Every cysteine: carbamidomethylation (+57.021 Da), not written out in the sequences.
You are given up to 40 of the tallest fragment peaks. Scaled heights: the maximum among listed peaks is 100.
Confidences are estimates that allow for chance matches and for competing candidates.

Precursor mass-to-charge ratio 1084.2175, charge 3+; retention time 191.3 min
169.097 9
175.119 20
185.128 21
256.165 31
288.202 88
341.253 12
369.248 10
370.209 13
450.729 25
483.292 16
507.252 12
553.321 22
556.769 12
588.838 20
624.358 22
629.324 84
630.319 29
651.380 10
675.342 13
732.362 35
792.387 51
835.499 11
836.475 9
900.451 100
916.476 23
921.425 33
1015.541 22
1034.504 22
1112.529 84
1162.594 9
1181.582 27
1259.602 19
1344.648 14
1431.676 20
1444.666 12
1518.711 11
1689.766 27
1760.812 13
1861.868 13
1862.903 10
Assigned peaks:
y1 +R	175.12
y2 +I	288.20
y5 +PED	629.32
y6 +Y	792.39
y7 +E	921.43
y8 +I	1034.50
y9 +F	1181.58
y10 +Y	1344.65
y11 +S	1431.68
y12 +S	1518.71
y14 +GN	1689.77
y15 +A	1760.81
y16 +T	1861.87
b2 +LA	185.13
b3 +A	256.17
b4 +I	369.25
b5 +N	483.29
b7 +PA	651.38
b9 +LA	835.50
a4	341.25
int PA	169.10
int AAIN	370.21
Interpretation: LAAINPALAAQAAAAATAGNSSYFIEYPEDIR, toss-up; else LAALNPALAAQAAAAATAGNSSYFIEYPEDIR, toss-up
Mass alone cannot separate the I and L versions.
Neutral mass: 3249.631 Da

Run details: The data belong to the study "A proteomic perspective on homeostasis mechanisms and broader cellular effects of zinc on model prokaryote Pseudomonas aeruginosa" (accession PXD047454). Sample: Pseudomonas aeruginosa PAO1. Cell pellets lysed in HEPES/SDS, benzonase, DTT/iodoacetamide, magnetic bead (SP3-like) clean-up, trypsin digestion; C18 nanoLC 240-min gradient on Q Exactive, DDA top10 and DIA 24 m/z windows. Enzyme used for proteolysis: trypsin. Instrument of acquisition: Q Exactive.